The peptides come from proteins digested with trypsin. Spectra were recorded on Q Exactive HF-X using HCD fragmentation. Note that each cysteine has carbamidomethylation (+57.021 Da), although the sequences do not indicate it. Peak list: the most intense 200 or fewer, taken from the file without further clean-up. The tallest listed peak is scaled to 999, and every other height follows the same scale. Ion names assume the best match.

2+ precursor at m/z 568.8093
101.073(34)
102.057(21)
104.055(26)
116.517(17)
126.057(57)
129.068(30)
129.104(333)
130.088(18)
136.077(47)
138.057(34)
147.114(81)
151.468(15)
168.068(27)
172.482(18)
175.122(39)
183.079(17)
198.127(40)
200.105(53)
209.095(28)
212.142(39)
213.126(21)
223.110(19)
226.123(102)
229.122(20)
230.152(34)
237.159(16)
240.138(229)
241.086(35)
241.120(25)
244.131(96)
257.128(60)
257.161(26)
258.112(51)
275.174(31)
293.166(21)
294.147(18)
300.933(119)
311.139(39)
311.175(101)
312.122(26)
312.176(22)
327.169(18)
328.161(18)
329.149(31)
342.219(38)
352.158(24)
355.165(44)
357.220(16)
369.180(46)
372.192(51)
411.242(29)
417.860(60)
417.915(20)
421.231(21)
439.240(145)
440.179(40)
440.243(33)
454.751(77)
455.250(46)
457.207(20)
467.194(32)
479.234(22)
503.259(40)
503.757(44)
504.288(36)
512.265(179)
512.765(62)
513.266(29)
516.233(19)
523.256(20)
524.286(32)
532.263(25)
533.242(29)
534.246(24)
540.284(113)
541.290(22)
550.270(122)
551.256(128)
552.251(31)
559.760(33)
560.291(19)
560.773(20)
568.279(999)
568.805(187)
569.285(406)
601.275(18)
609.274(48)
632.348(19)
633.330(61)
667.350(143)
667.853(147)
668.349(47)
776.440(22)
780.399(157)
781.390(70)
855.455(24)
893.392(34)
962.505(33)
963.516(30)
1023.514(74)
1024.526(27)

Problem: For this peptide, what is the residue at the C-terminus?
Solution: K, lysine.

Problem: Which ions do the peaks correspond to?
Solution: y(1)+ (147.114), y(2)+ (275.174), y(6)+ (780.399), y(7)++ (454.751), y(8)+ (1023.514), y(8)++ (512.265), b(2)+ (229.122), b(3)+ (357.220), b(4)+ (504.288), b(5)+ (633.330), y(1)-H2O+ (129.104), y(1)-NH3+ (130.088), y(8)-H2O++ (503.259), y(8)-NH3++ (503.757), b(4)-NH3++ (244.131), parent-NH3++ (560.291), parent++ (568.805), imm(Q) (101.073), imm(E) (102.057), y(7)++ iso1 (455.250), y(8)++ iso1 (512.765), y(8)++ iso2 (513.266), y(8)+ iso1 (1024.526)

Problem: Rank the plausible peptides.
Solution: IN(deam)KFETQQK
ID confidence: 99%